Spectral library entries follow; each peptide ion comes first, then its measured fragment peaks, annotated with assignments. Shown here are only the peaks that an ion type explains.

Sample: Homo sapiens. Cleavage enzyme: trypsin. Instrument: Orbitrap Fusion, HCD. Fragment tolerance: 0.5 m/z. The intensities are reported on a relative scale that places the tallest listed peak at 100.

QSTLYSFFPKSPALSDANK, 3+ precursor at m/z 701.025
129.1 17 y1-H2O
136.2 9 immonium Y
198.1 8 b2-H2O
216.3 6 b2
243.2 6 y2-H2O
261.1 9 y2
332.3 10 y3
413.2 10 b4-NH3
564.3 18 y11^2
637.9 18 y12^2
695.3 100 prec-H2O^3
755.2 44 y14^2
815.4 25 y8
836.7 53 y15^2
893.0 20 y16^2
902.5 19 y9
943.7 27 y17^2
1030.6 6 y10
1127.6 21 y11
1128.6 13 y11 iso1
Conf.: 99%

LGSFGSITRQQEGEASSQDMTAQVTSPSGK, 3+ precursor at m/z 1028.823
258.2 16 b3
388.2 100 y4
475.3 43 y5
576.4 61 y6
577.3 12 y6 iso1
611.6 12 y12^2
652.9 23 b12^2
675.4 20 y7
746.1 37 b14^2
781.5 32 b15^2
803.5 29 y8
804.4 18 y8 iso1
862.5 13 y17^2
874.5 48 y9
875.5 15 y9 iso1
975.7 68 y10
981.0 35 b19-H2O^2
990.2 88 b19^2
1106.4 51 b21^2 or y11
1205.8 27 b23^2
1221.6 50 y12
1268.9 19 y24^2
1304.7 21 b12
1341.1 53 y26^2
1349.7 15 y13
1436.6 17 y14
1437.7 16 y14 iso1
1490.8 15 b14
1491.7 12 b14 iso1
1523.7 24 y15
1561.9 11 b15
1562.9 13 b15 iso1
Conf.: 99%